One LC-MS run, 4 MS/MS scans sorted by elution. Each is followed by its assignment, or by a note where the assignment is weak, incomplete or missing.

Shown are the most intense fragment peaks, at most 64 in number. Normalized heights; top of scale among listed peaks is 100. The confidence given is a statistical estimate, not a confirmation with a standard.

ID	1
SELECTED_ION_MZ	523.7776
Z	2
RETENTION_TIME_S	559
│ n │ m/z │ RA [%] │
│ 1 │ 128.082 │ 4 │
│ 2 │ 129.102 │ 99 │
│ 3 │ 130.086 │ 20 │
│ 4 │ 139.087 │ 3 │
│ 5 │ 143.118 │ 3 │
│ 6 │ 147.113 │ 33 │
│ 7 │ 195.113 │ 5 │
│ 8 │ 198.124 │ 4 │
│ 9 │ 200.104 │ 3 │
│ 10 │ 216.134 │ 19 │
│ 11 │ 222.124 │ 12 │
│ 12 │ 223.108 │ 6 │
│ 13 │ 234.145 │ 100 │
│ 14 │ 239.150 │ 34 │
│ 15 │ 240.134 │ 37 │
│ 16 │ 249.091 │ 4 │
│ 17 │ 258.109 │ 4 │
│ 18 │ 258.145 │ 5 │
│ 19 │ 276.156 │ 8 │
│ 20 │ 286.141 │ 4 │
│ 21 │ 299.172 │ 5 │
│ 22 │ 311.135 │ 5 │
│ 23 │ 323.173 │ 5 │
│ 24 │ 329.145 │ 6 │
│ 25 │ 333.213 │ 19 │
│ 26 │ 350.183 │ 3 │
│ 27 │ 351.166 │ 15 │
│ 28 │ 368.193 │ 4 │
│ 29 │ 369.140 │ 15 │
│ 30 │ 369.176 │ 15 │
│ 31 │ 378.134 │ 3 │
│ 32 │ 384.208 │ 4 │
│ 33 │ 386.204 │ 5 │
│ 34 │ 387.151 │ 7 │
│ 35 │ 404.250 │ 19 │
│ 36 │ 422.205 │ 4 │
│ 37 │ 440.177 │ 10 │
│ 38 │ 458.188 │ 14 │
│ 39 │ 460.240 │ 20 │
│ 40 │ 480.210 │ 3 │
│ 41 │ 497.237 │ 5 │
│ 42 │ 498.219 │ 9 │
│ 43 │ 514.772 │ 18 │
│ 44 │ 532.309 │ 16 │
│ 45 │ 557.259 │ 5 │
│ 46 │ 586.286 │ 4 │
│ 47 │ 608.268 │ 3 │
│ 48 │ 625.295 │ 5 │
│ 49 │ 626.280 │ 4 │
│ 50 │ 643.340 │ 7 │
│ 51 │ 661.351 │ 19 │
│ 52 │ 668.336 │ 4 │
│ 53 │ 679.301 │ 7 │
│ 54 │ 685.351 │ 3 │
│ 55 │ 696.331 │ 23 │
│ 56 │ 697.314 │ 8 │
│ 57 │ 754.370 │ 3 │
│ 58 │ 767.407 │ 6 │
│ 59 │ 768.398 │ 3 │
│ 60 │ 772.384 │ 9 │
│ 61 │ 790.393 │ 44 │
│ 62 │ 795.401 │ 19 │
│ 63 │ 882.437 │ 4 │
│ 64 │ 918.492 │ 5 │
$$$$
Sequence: QKEEQAVSK (99%)
Source protein: Ankyrin-2 (ANK2, Q01484)
Residues the ladder does not order: none
Fragment annotation:
m/z 147.113: y1
m/z 234.145: y2
m/z 333.213: y3
m/z 404.250: y4
m/z 532.309: y5
m/z 661.351: y6
m/z 790.393: y7
m/z 918.492: y8
m/z 386.204: b3
m/z 129.102: y1-H2O
m/z 130.086: y1-NH3
m/z 216.134: y2-H2O
m/z 258.145: y5-NH3²⁺
m/z 643.340: y6-H2O
m/z 772.384: y7-H2O
m/z 239.150: b2-H2O
m/z 240.134: b2-NH3
m/z 368.193: b3-H2O
m/z 369.176: b3-NH3
m/z 497.237: b4-H2O
m/z 498.219: b4-NH3
m/z 625.295: b5-H2O
m/z 626.280: b5-NH3
m/z 696.331: b6-H2O
m/z 697.314: b6-NH3
m/z 795.401: b7-H2O
m/z 882.437: b8-H2O
m/z 514.772: precursor-H2O²⁺
m/z 200.104: int QA
m/z 258.109: int EQ
m/z 299.172: int QAV
m/z 311.135: int EQA-H2O
m/z 329.145: int EQA
m/z 369.140: int EEQ-H2O
m/z 387.151: int EEQ
m/z 458.188: int EEQA

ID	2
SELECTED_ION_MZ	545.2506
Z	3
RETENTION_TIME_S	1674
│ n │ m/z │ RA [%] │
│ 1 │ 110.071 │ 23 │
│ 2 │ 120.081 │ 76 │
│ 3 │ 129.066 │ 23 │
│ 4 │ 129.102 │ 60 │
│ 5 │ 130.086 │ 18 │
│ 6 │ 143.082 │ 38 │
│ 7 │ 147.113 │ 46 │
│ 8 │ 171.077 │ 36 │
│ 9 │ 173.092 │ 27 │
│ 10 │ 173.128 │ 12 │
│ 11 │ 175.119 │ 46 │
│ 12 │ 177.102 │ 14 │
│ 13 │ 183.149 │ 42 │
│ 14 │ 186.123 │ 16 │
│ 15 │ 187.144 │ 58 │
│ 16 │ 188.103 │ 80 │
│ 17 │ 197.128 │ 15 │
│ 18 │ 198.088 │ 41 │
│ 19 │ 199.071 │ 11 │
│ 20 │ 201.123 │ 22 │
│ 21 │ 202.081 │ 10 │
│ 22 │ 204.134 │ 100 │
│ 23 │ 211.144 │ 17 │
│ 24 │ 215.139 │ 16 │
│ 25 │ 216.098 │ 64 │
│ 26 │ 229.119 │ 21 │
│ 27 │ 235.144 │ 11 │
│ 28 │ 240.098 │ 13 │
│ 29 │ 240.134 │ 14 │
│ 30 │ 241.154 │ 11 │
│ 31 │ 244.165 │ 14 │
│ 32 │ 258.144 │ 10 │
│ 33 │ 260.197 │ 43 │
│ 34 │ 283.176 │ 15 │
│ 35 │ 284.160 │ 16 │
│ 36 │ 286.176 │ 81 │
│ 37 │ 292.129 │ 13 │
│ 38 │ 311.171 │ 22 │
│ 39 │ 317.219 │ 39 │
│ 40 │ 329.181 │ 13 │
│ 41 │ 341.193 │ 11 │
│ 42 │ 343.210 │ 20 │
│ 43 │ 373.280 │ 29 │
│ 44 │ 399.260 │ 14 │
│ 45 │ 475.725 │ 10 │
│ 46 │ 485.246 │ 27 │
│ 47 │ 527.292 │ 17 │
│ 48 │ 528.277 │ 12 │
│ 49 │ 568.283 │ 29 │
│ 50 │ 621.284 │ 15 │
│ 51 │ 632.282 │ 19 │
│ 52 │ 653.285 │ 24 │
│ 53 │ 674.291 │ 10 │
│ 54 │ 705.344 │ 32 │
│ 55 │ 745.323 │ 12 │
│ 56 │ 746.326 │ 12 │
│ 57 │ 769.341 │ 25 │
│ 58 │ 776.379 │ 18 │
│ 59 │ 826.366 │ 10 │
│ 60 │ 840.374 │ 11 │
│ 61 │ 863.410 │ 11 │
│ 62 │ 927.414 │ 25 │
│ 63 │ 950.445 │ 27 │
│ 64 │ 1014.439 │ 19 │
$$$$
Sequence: NTLSGFSSAHM(ox)GSHGK (99%)
Source protein: Myotubularin-related protein 5 (SBF1, O95248)
Residues the ladder does not order: N1-T2, S4-F6, G12-S13
Fragment annotation:
m/z 147.113: y1
m/z 204.134: y2
m/z 341.193: y3
m/z 485.246: y5
m/z 632.282: y6
m/z 769.341: y7
m/z 840.374: y8
m/z 927.414: y9
m/z 1014.439: y10
m/z 653.285: y13²⁺
m/z 216.098: b2
m/z 329.181: b3
m/z 129.102: y1-H2O
m/z 130.086: y1-NH3
m/z 186.123: y2-H2O
m/z 568.283: y6-CH4SO
m/z 705.344: y7-CH4SO
m/z 776.379: y8-CH4SO
m/z 863.410: y9-CH4SO
m/z 950.445: y10-CH4SO
m/z 621.284: y13-CH4SO²⁺
m/z 198.088: b2-H2O
m/z 199.071: b2-NH3
m/z 311.171: b3-H2O
m/z 188.103: a2
m/z 240.134: int LSG-H2O
m/z 258.144: int LSG
m/z 292.129: int SGF
m/z 110.071: imm(H)
m/z 120.081: imm(F)

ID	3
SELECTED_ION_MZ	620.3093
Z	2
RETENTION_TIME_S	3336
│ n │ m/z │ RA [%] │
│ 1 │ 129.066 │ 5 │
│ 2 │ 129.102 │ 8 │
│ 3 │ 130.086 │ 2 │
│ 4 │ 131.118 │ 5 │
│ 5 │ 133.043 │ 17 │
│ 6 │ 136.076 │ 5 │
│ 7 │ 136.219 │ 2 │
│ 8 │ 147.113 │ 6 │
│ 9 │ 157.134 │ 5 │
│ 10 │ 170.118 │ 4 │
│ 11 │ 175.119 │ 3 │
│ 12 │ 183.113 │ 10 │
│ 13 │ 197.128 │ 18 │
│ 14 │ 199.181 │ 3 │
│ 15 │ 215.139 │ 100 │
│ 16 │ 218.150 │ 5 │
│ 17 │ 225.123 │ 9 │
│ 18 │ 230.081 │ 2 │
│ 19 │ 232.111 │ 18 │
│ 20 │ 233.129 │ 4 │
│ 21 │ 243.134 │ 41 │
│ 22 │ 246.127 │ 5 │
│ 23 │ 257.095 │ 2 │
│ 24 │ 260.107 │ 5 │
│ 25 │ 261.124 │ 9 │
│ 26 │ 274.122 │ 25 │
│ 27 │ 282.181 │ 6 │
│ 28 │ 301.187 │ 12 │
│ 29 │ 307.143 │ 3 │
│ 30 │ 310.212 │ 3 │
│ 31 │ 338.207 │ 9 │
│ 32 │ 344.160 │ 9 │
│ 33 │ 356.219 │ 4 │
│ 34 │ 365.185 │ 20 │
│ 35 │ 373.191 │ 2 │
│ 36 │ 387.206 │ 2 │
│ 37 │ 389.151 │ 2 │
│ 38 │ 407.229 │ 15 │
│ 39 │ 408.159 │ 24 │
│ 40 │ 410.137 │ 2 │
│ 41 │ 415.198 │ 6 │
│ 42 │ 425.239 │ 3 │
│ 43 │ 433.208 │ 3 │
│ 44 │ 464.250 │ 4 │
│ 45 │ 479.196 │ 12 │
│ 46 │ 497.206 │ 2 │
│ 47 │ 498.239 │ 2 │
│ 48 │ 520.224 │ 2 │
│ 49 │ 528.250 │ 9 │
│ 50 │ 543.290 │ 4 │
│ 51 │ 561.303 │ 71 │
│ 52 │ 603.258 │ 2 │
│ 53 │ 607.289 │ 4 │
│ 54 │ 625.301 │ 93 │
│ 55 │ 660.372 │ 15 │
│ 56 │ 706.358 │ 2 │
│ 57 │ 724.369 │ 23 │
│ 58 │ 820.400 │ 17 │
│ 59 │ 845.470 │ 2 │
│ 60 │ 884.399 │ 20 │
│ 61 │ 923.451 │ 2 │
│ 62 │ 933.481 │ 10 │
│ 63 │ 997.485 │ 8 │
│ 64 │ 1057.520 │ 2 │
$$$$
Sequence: ELIC(cam)VPYM(ox)AK (50%) / EIIC(cam)VPYM(ox)AK (50%)
Fragment annotation (first sequence):
m/z 147.113: y1
m/z 218.150: y2
m/z 365.185: y3
m/z 528.250: y4
m/z 625.301: y5
m/z 724.369: y6
m/z 884.399: y7
m/z 997.485: y8
m/z 243.134: b2
m/z 356.219: b3
m/z 129.102: y1-H2O
m/z 130.086: y1-NH3
m/z 301.187: y3-CH4SO
m/z 464.250: y4-CH4SO
m/z 561.303: y5-CH4SO
m/z 660.372: y6-CH4SO
m/z 820.400: y7-CH4SO
m/z 933.481: y8-CH4SO
m/z 225.123: b2-H2O
m/z 338.207: b3-H2O
m/z 498.239: b4-H2O
m/z 215.139: a2
m/z 197.128: int VP
m/z 232.111: int C(cam)V-CO
m/z 233.129: int PY-CO
m/z 246.127: int IC(cam)-CO
m/z 260.107: int C(cam)V
m/z 261.124: int PY
m/z 274.122: int IC(cam)
m/z 373.191: int IC(cam)V
m/z 387.206: int LIC(cam)
m/z 408.159: int PYM(ox)
m/z 479.196: int PYM(ox)A
m/z 520.224: int C(cam)VPY
m/z 133.043: imm(C(cam))
m/z 136.076: imm(Y)

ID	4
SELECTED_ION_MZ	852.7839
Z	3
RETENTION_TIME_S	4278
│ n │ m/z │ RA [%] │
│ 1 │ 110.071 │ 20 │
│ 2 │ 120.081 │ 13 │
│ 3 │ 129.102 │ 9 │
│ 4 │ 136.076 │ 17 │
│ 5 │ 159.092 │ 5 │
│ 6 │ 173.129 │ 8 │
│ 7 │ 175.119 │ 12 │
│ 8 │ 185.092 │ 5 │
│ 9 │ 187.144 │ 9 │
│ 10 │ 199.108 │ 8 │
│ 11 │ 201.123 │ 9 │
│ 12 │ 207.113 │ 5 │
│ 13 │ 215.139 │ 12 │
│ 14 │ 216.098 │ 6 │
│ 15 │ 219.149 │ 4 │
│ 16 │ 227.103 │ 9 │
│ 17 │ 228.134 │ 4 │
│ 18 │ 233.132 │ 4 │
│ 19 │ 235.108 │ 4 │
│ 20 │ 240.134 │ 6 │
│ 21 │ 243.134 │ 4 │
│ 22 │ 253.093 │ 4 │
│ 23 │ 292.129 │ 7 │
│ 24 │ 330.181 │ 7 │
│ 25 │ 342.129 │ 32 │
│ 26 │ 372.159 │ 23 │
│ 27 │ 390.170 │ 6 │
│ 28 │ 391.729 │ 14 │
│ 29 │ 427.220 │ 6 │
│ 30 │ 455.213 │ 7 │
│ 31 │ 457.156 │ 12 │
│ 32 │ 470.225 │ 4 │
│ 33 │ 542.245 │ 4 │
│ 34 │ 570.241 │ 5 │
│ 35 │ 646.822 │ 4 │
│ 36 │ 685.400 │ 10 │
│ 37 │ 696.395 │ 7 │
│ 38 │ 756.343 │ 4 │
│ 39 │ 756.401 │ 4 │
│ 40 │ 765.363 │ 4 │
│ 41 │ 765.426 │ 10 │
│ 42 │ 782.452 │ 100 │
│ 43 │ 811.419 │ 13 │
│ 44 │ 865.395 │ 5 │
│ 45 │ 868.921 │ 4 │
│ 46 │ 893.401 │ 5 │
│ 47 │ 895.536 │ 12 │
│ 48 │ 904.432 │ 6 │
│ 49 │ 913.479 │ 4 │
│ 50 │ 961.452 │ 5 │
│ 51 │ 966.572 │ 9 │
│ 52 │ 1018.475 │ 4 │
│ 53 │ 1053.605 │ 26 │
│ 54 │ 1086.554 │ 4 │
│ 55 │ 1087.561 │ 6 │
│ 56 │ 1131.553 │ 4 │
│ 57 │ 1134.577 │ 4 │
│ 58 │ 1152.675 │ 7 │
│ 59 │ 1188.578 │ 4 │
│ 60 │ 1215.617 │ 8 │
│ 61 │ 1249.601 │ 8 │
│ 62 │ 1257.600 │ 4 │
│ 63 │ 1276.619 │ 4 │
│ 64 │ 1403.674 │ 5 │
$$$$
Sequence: FSLYQHQGGLGSQVSALPPNSLVR isolated at M+1 (90%)
Source protein: Protein bassoon (BSN, Q9UPA5)
Residues the ladder does not order: F1-S2, L3-Q7, S12-Q13, P19-V23
Fragment annotation:
m/z 175.119: y1
m/z 685.400: y6
m/z 782.452: y7
m/z 391.729: y7²⁺
m/z 895.536: y8
m/z 966.572: y9
m/z 1053.605: y10
m/z 1152.675: y11
m/z 235.108: b2
m/z 904.432: b7
m/z 961.452: b8
m/z 1018.475: b9
m/z 1131.553: b10
m/z 1188.578: b11
m/z 1403.674: b13
m/z 765.426: y7-NH3
m/z 330.181: b3-H2O
m/z 1257.600: b12-H2O
m/z 207.113: a2
m/z 173.129: int SL-CO
m/z 201.123: int SL
m/z 216.098: int SQ
m/z 228.134: int QV
m/z 292.129: int YQ
m/z 110.071: imm(H)
m/z 120.081: imm(F)
m/z 136.076: imm(Y)

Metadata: The sample was sourced from Homo sapiens. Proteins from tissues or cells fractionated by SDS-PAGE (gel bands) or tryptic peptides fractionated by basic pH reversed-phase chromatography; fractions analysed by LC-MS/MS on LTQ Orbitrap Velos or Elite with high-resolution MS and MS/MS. enzyme=trypsin. The method of fragmentation was HCD.